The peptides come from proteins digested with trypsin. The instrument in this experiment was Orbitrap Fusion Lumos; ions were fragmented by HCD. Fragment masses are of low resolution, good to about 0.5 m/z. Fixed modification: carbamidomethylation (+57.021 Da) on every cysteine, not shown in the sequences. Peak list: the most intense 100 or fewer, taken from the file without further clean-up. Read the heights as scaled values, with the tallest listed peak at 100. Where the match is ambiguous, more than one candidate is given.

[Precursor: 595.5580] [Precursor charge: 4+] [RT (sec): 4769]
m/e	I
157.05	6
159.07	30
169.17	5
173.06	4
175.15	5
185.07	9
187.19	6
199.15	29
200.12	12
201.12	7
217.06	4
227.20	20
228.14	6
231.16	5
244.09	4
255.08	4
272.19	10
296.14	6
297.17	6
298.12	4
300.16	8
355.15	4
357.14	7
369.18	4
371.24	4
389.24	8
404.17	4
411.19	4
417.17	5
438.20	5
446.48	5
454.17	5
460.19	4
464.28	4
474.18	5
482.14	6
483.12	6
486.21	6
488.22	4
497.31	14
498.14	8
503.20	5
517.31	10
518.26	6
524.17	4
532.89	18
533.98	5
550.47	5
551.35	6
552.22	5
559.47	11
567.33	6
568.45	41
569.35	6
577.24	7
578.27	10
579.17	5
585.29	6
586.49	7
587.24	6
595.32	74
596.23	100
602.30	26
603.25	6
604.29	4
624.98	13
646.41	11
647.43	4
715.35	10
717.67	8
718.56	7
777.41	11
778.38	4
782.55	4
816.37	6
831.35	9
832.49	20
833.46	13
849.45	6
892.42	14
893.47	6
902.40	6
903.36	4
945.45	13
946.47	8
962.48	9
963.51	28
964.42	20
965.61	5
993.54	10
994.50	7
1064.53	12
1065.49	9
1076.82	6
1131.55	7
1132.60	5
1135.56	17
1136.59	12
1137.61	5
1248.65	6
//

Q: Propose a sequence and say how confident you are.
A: KEMNVLTEWLAATDMELTKR
Probability correct: 0.99

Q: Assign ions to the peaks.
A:
y1-H2O 157.05
imm(W) 159.07
y1 175.15
y3 404.17
b4-NH3 486.21
y8++ 497.31
b4 503.20
y4 517.31
y9++ 532.89
y10++ 568.45
b5-NH3 585.29
b5 602.30
b5 M+1 603.25
y11++ 624.98
y5 646.41
y5 M+1 647.43
b6 715.35
y6 777.41
y6 M+1 778.38
y13++ 782.55
b7 816.37
y7 892.42
y7 M+1 893.47
b8 945.45
b8 M+1 946.47
y8 993.54
y8 M+1 994.50
y9 1064.53
y9 M+1 1065.49
b9 1131.55
b9 M+1 1132.60
y10 1135.56
y10 M+1 1136.59
y11 1248.65